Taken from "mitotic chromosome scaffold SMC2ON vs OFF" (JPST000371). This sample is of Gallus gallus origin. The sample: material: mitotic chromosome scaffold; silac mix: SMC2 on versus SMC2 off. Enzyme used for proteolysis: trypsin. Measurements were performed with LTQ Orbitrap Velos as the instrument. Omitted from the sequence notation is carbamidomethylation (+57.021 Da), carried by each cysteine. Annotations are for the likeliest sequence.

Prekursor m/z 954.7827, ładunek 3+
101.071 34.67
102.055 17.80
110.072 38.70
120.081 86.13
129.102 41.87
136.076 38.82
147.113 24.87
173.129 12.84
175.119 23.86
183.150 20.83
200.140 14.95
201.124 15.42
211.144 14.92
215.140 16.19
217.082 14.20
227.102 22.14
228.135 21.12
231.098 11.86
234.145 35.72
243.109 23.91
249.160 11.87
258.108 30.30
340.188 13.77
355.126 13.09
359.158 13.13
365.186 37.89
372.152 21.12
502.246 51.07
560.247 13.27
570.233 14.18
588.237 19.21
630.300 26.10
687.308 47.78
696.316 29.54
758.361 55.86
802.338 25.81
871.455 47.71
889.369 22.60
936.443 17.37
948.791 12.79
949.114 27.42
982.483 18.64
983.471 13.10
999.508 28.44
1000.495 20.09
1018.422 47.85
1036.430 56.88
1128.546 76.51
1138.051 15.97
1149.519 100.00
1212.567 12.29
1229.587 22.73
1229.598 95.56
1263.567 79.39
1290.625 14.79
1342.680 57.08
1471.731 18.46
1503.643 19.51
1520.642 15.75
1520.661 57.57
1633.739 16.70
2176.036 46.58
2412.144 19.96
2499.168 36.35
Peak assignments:
mz,ion
101.071,immonium Q
102.055,immonium E
110.072,immonium H
120.081,immonium F
129.102,y1-H2O
147.113,y1
200.140,int. LN-CO
215.140,int. LT
217.082,b2
228.135,int. LN
231.098,int. TE
234.145,y2
243.109,y4-NH3^2+
258.108,int. QE
359.158,int. TEQ
365.186,y3
372.152,int. NQE
502.246,y4
560.247,a5
570.233,b5-H2O
588.237,b5
630.300,y5
687.308,b6
696.316,b12^2+
758.361,y6
802.338,b7
871.455,y7
889.369,b8
948.791,precursor-H2O^3+
949.114,precursor-NH3^3+
982.483,y8-NH3
999.508,y8
1018.422,b9-H2O
1036.430,b9
1128.546,y9
1138.051,y19^2+
1149.519,b10
1212.567,y10-NH3
1229.598,y10
1263.567,b11
1342.680,y11
1471.731,y12
1503.643,b13-NH3
1520.661,b13
1633.739,b14
2176.036,y18
2412.144,y20
2499.168,y21
Candidate sequences:
- DTFSHVDSFLNQELTEQLQQHMSK: 0.99
PTMs: none
Formula: C123H188N34O43S
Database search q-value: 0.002
Source protein: Nucleolar complex protein 3 homolog (NOC3L, A0A8V0Z576)
Taxon: Gallus gallus
Measured neutral mass: 2861.326 Da